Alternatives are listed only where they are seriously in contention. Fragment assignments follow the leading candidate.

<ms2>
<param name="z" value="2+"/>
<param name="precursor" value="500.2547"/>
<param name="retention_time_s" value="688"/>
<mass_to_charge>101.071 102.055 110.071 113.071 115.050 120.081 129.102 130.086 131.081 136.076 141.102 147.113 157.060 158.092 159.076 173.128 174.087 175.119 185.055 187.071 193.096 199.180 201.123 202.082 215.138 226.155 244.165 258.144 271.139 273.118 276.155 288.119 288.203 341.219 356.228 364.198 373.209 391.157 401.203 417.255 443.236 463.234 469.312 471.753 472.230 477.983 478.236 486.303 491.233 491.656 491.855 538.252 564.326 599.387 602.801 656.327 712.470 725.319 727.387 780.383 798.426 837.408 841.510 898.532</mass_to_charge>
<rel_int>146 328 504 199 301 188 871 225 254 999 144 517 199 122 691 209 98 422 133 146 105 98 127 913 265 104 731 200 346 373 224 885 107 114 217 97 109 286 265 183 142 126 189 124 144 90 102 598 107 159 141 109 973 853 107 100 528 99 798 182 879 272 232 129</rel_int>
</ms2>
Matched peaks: 175.119 = y1, 417.255 = y2, 564.326 = y3, 727.387 = y4, 364.198 = y4^2+, 798.426 = y5, 202.082 = b2, 273.118 = b3, 158.092 = y1-17, 185.055 = b2-17, 174.087 = a2, 120.081 = imm(F), 136.076 = imm(Y)
Putative peptide: SNAYFK(+114.04)R - 99%
PTMs: a diglycine remnant of ubiquitin on K6; Molecular formula: C44H66N14O13; Bond coverage: 5 of 6; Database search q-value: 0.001; Measured neutral mass: 998.495 Da; Order taken from the database: S1-N2

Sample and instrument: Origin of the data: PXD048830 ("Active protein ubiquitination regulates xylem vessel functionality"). Species sampled: Arabidopsis thaliana. Conditions of this sample: material: seedling; treatment: dexamethasone (DEX); dose: 10 uM; time: 6 h; medium: Murashige and Skoog medium; extract: ubiquitin remnant (K-ε-GG) peptide immunoprecipitation. Proteins were digested with trypsin. For these measurements the instrument was Q Exactive Plus and fragmentation was done by HCD.